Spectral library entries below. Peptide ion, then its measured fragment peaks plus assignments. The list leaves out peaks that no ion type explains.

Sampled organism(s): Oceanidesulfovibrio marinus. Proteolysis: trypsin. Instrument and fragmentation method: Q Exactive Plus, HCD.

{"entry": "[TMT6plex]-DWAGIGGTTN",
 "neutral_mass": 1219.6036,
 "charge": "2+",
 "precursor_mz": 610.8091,
 "peaks": [[133.0607, 744, "y1"], [216.0975, 254, "y2-H2O"], [217.0817, 258, "y2-NH3"], [230.1700, 229, "intact tag"], [234.1081, 718, "y2"], [317.1454, 91, "y3-H2O"], [345.1964, 191, "b1"], [531.2759, 157, "b2"], [602.3123, 282, "b3"], [659.3340, 999, "b4"], [744.4233, 229, "a5"], [772.4183, 540, "b5"], [829.4423, 373, "b6"], [886.4624, 356, "b7"], [969.4935, 135, "b8-H2O"], [987.5089, 121, "b8"]]}
Estimated probability: 0.99

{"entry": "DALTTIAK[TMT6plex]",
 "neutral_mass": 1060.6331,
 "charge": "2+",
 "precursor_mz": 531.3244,
 "peaks": [[159.0762, 106, "a2"], [187.0711, 303, "b2"], [230.1698, 637, "intact tag"], [300.1542, 224, "b3"], [376.2748, 675, "y1"], [383.1912, 103, "b4-H2O"], [401.2017, 80, "b4"], [447.3119, 999, "y2"], [484.2383, 81, "b5-H2O"], [560.3958, 348, "y3"], [661.4432, 311, "y4"], [762.4899, 184, "y5"]]}
Estimated probability: 0.99

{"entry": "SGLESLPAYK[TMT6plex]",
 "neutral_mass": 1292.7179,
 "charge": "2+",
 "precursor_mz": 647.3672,
 "peaks": [[102.0553, 14, "Imm-E"], [136.0756, 22, "Imm-Y"], [141.1018, 13, "int PA-CO"], [143.1177, 18, "int GL-CO"], [169.0969, 27, "int PA"], [171.1125, 39, "int GL"], [199.0712, 21, "int ES-H2O"], [201.1229, 13, "int SL"], [217.0818, 17, "int ES"], [230.1698, 105, "intact tag"], [240.1334, 23, "b3-H2O"], [243.1339, 48, "int LE"], [258.1443, 98, "b3"], [282.1451, 22, "int GLE-H2O"], [300.1551, 29, "int GLE"], [312.1551, 35, "int LES-H2O"], [330.1654, 21, "int LES"], [359.1917, 18, "a4"], [369.1761, 34, "b4-H2O"], [376.2748, 154, "y1"], [387.1867, 47, "b4"], [456.2088, 44, "b5-H2O"], [474.2170, 36, "b5"], [539.3381, 104, "y2"], [559.3087, 30, "a6"], [569.2924, 48, "b6-H2O"], [587.3017, 15, "b6"], [610.3750, 58, "y3"], [707.4281, 999, "y4"], [820.5109, 39, "y5"], [907.5446, 50, "y6"]]}
Estimated probability: 0.99